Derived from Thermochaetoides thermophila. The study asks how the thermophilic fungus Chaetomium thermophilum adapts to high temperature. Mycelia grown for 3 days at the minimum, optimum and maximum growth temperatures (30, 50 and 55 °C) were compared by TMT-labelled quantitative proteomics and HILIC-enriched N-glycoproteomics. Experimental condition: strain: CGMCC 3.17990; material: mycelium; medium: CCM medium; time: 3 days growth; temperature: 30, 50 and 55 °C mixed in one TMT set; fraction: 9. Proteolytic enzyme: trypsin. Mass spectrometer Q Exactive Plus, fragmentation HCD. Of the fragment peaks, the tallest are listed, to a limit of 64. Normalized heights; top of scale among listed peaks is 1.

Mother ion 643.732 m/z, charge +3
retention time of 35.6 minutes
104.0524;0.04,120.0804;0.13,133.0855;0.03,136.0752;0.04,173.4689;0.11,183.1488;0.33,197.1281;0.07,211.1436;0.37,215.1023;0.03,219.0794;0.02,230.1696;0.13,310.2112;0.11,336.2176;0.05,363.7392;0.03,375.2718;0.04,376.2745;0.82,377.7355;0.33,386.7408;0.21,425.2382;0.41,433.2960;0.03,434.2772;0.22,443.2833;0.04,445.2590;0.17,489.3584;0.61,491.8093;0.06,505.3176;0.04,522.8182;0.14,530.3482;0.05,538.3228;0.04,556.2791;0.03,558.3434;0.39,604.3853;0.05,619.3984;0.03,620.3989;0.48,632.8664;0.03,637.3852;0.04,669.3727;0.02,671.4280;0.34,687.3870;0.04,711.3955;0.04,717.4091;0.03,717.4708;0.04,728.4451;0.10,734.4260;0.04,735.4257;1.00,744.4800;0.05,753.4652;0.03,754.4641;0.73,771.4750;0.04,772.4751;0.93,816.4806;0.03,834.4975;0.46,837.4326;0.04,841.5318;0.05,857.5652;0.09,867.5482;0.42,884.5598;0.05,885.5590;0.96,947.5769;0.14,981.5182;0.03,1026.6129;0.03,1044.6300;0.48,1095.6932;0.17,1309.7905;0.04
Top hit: [+229.1629]-SQILTLPLVDMLK[+229.1629] (confidence 0.99)
Modifications: a TMT 6/10/11-plex tag on the N-terminus and a TMT 6/10/11-plex tag on K13 | Bonds covered: 11 of 12 | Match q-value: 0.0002 | Taxon: Chaetomium thermophilum | Neutral mass: 1928.174 Da | Residues whose order the peaks leave open: S1-Q2
Marked peaks: 735.4257 -> y4; 885.5590 -> b6; 772.4751 -> b5; 376.2745 -> y1; 754.4641 -> b5-H2O; 489.3584 -> y2; 620.3989 -> y3; 1044.6300 -> y7; 834.4975 -> y5; 867.5482 -> b6-H2O; 425.2382 -> PLVD internal; 558.3434 -> b3; 211.1436 -> LP internal; 671.4280 -> b4; 183.1488 -> LP-CO internal; 445.2590 -> b2; 1095.6932 -> b8; 947.5769 -> y6; 522.8182 -> y7^2; 230.1696 -> whole tag; 310.2112 -> PLV internal; 857.5652 -> a6; 530.3482 -> a3; 744.4800 -> a5; 1309.7905 -> b10; 104.0524 -> imm M; 816.4806 -> y5-H2O; 556.2791 -> PLVDM internal; 215.1023 -> VD internal; 717.4091 -> y4-H2O; 1026.6129 -> y7-H2O